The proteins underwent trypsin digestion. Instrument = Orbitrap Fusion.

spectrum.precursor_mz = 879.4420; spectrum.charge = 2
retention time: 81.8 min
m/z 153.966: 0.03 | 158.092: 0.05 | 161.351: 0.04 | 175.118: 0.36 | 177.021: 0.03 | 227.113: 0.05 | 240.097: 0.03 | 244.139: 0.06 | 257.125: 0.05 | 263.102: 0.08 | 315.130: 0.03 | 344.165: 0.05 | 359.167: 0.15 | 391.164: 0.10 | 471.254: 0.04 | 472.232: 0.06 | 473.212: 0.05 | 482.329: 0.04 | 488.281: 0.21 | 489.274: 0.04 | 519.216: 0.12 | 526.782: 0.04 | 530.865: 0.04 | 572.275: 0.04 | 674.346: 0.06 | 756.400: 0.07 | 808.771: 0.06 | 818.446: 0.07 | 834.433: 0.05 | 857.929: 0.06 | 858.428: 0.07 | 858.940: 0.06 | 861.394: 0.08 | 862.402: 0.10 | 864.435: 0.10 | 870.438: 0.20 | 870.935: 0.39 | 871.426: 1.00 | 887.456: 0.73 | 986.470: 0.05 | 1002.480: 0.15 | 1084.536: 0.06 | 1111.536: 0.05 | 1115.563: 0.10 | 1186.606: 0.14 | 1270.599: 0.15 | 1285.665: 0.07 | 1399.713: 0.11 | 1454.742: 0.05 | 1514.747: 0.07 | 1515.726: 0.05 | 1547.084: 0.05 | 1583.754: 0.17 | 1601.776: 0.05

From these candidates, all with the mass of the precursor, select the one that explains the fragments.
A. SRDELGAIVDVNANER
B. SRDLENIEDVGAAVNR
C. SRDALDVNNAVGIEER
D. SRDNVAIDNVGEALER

D; SRDNVAIDNVGEALER.

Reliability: 0.99
Peak assignments:
y1-NH3: 158.092
y1: 175.118
b2-NH3: 227.113
b2: 244.139
b3: 359.167
y4-NH3: 471.254
b4: 473.212
y4: 488.281
b5: 572.275
y6: 674.346
b7: 756.400
precursor-H2O++: 870.438
precursor-NH3++: 870.935
b8: 871.426
y8: 887.456
y9: 1002.480
b10: 1084.536
y10: 1115.563
y11: 1186.606
b12: 1270.599
y12: 1285.665
y13: 1399.713
b14: 1454.742
y14: 1514.747
b15: 1583.754